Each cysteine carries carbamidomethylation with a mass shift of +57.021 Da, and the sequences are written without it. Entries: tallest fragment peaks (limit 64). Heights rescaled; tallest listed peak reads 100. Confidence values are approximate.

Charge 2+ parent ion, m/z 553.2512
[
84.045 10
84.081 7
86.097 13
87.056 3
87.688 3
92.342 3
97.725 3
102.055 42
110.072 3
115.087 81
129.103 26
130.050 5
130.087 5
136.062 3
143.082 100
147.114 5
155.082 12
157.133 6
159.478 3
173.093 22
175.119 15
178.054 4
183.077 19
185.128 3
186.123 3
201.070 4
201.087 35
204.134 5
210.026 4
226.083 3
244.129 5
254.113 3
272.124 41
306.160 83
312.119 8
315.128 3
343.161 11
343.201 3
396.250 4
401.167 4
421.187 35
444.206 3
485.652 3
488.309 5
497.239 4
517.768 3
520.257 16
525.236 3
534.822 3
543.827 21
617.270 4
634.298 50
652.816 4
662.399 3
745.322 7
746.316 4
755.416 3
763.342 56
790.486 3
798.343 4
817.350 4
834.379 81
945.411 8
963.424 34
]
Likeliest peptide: AAEAENVDMR
Probability correct: 99%
Alternatives: none found
Modified residues: none
Chemical formula: C43H72N14O18S
Calculated monoisotopic mass: 1104.4870 Da
Precursor error: +0.8 ppm
Bond coverage: 8 of 9
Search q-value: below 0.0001
Taxon: Staphylococcus aureus
Order not fixed by the main ion series: none
Ion assignments:
- 175.12: y1 +R
- 306.16: y2 +M
- 421.19: y3 +D
- 520.26: y4 +V
- 634.30: y5 +N
- 763.34: y6 +E
- 834.38: y7 +A
- 963.42: y8 +E
- 143.08: b2 +AA
- 272.12: b3 +E
- 343.16: b4 +A
- 617.27: y5-NH3
- 746.32: y6-NH3
- 817.35: y7-NH3
- 945.41: y8-H2O
- 254.11: b3-H2O
- 115.09: a2
- 244.13: a3
- 173.09: int. AE-CO
- 183.08: int. AE-H2O
- 201.09: int. AE
- 315.13: int. AEN
- 401.17: int. AEAE
- 84.05: immonium E-H2O
- 87.06: immonium N
- 102.06: immonium E

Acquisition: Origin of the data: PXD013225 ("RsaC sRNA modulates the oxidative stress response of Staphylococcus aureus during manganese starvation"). Taxon: Staphylococcus aureus. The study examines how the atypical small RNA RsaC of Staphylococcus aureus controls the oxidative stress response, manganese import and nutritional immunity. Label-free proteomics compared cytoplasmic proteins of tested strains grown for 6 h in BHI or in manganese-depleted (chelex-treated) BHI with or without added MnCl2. The sample: material: cytoplasmic proteins; method: label-free nanoLC-MS/MS. enzyme=trypsin.